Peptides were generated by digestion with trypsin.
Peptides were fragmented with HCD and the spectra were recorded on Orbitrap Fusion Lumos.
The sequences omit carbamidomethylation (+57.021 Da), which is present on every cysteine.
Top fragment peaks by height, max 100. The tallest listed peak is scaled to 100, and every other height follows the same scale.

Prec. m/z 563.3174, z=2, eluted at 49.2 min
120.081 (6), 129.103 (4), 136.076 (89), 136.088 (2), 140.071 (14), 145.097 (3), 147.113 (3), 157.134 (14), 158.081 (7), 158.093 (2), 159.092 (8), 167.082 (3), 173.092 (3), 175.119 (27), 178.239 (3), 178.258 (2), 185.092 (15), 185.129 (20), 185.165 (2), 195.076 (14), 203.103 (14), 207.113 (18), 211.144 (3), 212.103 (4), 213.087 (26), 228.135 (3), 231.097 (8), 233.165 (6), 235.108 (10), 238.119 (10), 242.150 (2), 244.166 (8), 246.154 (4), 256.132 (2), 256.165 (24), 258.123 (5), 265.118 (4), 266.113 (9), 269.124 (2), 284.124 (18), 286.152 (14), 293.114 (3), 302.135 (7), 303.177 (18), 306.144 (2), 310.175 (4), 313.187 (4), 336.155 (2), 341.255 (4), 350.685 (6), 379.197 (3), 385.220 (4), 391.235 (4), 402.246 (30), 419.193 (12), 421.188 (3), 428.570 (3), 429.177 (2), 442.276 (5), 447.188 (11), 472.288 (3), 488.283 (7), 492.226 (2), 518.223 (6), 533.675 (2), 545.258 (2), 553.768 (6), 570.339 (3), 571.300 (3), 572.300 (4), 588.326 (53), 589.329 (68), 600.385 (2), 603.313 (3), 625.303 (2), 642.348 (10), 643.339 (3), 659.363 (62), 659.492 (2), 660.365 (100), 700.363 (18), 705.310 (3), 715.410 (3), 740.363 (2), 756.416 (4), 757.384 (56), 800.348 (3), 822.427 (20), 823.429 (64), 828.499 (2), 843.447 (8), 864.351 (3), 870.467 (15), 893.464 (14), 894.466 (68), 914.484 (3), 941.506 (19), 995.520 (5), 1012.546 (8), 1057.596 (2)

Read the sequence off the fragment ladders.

The precursor m/z of 563.3174 at charge 2+ translates to a neutral mass of 1124.620 Da.

y series, read from the C-terminus, starting from water plus a proton (19.018):
y1 175.119: +156.101 = R
y2 246.154: +71.035 = A
y4 488.283: +242.129 = a gap that could be E + L/I, or K + N
y5 603.313: +115.030 = D
y6 700.363: +97.050 = P
y7 757.384: +57.021 = G
y8 870.467: +113.083 = L/I
y9 941.506: +71.039 = A
y10 1012.546: +71.040 = A
Beyond the last y ion, up to the whole peptide (MH+): 113.08 = L/I

b ions in order from the N-terminus, measured from a proton (1.007):
b2 185.129: +184.122 = a gap that could be A + L/I
b3 256.165: +71.036 = A

Sequence with mass gaps: LAALGPD[242.129]AR. I and L are not distinguished.

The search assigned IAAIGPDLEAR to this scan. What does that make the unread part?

242.129: LE, 242.127 by calculation
Total: 1124.619 Da calculated, 1124.620 Da from the precursor.

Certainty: 0.99
Peak labels:
157.134 → a2
158.093 → y1-17
175.119 → y1
185.129 → b2
246.154 → y2
256.165 → b3
350.685 → y6^2+
379.197 → y7^2+
488.283 → y4
603.313 → y5
700.363 → y6
740.363 → y7-17
757.384 → y7
870.467 → y8
941.506 → y9
995.520 → y10-17
1012.546 → y10
Likely interfering peptide: ETAYAWVQR (2+, m/z 562.28): b2 231.097, b3 302.135, y2 303.177, y3 402.246, y4 588.326, y5 659.363, y6 822.427, y7 893.464